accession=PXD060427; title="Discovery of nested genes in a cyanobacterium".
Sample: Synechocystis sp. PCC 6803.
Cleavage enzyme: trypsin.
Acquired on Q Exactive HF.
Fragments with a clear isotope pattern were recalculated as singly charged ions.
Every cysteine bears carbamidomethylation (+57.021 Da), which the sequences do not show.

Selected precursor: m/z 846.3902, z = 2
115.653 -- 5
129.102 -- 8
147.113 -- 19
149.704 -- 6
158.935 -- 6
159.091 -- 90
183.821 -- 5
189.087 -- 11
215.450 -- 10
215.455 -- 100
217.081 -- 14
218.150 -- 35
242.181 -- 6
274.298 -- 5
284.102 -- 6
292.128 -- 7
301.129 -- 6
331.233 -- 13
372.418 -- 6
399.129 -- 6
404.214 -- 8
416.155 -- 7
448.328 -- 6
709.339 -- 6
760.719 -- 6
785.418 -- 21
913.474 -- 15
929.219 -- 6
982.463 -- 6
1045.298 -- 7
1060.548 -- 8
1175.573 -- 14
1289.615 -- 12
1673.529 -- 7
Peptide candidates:
1) SEWNDFQYQYIAK	0.99
Modifications: none
Error: +1.8 ppm
Matched intensity: 57%
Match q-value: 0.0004
Protein match: NAD(P)H-quinone oxidoreductase subunit H (ndhH, P27724)
Location: 302-314
Annotated peaks: y1-H2O (129.102) | y1 (147.113) | W immonium (159.091) | a2 (189.087) | b2 (217.081) | y2 (218.150) | internal QY (292.128) | internal WN (301.129) | y3 (331.233) | internal WND (416.155) | y6 (785.418) | y7 (913.474) | y8 (1060.548) | y9 (1175.573) | y10 (1289.615)